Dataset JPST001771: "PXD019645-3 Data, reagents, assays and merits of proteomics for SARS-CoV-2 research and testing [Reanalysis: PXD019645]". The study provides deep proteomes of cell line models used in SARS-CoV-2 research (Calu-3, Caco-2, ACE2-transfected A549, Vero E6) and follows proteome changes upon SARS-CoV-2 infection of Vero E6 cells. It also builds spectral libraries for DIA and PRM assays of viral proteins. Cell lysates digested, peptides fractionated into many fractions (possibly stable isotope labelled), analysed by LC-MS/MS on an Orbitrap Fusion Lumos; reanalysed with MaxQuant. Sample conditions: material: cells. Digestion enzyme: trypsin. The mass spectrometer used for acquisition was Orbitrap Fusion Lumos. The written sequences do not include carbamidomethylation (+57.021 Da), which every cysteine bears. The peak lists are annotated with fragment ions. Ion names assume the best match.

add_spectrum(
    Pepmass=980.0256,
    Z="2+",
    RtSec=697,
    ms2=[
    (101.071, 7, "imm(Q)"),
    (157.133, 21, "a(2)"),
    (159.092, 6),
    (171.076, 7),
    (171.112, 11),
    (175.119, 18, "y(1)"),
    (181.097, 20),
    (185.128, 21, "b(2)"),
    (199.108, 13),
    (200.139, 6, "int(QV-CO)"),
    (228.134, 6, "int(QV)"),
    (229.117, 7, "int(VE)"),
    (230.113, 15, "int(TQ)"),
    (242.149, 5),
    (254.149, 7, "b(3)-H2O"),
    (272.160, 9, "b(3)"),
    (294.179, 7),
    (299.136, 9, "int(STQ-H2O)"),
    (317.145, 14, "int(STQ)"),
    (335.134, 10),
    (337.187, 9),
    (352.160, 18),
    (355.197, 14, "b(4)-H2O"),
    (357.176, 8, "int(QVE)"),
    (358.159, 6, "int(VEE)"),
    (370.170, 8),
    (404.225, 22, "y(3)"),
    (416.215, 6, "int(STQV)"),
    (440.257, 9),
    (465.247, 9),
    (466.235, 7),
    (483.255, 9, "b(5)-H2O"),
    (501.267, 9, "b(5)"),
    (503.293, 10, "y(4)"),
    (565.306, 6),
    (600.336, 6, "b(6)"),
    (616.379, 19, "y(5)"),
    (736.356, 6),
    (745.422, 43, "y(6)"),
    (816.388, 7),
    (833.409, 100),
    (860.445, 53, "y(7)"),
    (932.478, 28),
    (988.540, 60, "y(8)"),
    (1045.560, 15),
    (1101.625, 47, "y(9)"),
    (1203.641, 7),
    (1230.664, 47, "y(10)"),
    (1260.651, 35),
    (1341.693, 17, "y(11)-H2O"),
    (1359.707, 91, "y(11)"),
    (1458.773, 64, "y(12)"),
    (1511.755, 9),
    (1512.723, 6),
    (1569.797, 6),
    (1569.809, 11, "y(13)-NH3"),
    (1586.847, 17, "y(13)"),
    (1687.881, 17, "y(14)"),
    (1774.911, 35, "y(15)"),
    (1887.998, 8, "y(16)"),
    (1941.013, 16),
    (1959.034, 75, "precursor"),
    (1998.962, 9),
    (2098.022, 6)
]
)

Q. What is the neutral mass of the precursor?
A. 1958.037 Da. Working: subtract the proton mass 1.00728 from the m/z, then multiply by 2.

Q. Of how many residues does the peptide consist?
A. The peptide has 17 residues.

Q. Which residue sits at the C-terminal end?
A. R (arginine).

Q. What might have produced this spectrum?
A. ALSTQVEELKDELVTQR, confident

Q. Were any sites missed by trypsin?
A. Number missed: 1, directly after K10.